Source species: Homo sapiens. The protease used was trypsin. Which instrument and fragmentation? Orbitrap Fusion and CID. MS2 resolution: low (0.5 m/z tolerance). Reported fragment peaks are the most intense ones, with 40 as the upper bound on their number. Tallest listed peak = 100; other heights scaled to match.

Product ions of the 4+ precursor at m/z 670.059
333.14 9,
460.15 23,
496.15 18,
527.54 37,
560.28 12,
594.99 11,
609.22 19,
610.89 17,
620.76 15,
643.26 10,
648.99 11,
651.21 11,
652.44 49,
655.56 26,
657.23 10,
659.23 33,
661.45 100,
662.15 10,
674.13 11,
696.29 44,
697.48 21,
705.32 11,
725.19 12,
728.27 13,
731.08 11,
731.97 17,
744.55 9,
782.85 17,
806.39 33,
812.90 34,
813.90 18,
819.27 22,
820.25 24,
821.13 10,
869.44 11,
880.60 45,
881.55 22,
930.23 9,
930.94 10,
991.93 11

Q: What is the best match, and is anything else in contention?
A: {"[+229.1629]-FSTMPFLYC[+57.0215]NPGDVC[+57.0215]YYASR": "high, 99%"}

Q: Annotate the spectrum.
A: y3 (333.14), y4 (496.15), y11++ (651.21), y5 (659.23), b4 (696.29), b4 iso1 (697.48), y12++ (731.08), y13++ (812.90), y6 (819.27), y14++ (869.44), b13++ (880.60), b14++ (930.23)

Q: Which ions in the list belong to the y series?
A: y3, y4, y5, y6, y11, y12, y13 and y14.

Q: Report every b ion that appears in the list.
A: b4, b13 and b14.

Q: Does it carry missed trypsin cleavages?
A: None.